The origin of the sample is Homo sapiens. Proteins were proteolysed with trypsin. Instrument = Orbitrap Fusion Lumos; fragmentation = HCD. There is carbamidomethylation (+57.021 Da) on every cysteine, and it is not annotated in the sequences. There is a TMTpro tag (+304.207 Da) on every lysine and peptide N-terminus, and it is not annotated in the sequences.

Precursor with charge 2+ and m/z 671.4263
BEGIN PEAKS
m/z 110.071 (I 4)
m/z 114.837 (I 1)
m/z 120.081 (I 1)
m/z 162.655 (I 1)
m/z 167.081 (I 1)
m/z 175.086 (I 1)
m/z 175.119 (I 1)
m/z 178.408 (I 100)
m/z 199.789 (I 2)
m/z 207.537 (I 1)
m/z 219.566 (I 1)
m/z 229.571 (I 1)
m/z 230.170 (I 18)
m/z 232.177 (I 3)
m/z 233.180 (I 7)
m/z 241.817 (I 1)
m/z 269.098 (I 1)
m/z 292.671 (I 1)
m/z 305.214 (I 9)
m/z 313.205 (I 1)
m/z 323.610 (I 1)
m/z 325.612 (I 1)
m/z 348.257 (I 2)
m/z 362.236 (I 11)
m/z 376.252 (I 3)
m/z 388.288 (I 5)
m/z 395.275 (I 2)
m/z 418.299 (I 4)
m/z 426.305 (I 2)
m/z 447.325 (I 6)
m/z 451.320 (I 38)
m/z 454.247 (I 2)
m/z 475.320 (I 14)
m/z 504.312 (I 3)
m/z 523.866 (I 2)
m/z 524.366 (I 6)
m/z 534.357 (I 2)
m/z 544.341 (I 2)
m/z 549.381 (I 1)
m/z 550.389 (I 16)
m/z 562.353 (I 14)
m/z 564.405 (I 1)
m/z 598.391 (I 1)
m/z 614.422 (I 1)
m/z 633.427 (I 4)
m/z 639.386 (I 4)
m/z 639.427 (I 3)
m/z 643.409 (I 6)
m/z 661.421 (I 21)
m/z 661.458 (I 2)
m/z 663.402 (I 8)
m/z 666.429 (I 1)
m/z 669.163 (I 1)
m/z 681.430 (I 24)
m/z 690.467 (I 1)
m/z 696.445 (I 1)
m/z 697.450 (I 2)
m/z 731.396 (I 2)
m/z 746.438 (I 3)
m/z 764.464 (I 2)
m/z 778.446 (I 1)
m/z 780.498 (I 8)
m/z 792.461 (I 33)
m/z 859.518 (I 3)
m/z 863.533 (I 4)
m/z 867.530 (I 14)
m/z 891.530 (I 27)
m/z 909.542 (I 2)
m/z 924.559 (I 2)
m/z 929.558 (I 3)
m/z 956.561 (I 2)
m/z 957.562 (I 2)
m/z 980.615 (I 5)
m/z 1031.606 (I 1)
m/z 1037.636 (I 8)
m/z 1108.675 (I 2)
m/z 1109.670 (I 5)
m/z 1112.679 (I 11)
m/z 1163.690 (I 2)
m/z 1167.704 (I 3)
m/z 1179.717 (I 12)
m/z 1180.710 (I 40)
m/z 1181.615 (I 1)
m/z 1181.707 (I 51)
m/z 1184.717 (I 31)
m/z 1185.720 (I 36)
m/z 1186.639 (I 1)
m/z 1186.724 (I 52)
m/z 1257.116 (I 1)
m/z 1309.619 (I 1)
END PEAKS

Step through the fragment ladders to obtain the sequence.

The neutral mass calculated from the precursor m/z 671.4263 and charge 2+ is 1340.838 Da.

y ions read from the C-terminal end; the starting point is water plus a proton (19.018):
y1 451.320: +432.302 = K(+304.21)
y2 550.389: +99.069 = V
y3 681.430: +131.041 = M
y4 780.498: +99.068 = V
y5 867.530: +87.032 = S
Last y ion to whole peptide (MH+): 474.32 = a gap (could be A + V, or G + L/I, after taking off the terminal +304.21, in either order)

b ions: N-terminus first, starting mass one proton (1.007):
b1 376.252: +375.245 = A with the terminal +304.21
b2 475.320: +99.068 = V
b3 562.353: +87.033 = S
b4 661.421: +99.068 = V
b5 792.461: +131.040 = M
b6 891.530: +99.069 = V
End of the b ladder to MH+ - H2O: 432.30 = K(+304.21)

Peptide match AVSVMVK; calc. mass 1340.835 Da.

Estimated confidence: 98%
Annotation: 305.214 cleaved tag | 348.257 a(1) | 376.252 b(1) | 447.325 a(2) | 451.320 y(1) | 475.320 b(2) | 534.357 a(3) | 544.341 b(3)-18 | 550.389 y(2) | 562.353 b(3) | 633.427 a(4) | 643.409 b(4)-18 | 661.421 b(4) | 681.430 y(3) | 764.464 a(5) | 780.498 y(4) | 792.461 b(5) | 863.533 a(6) | 867.530 y(5) | 891.530 b(6)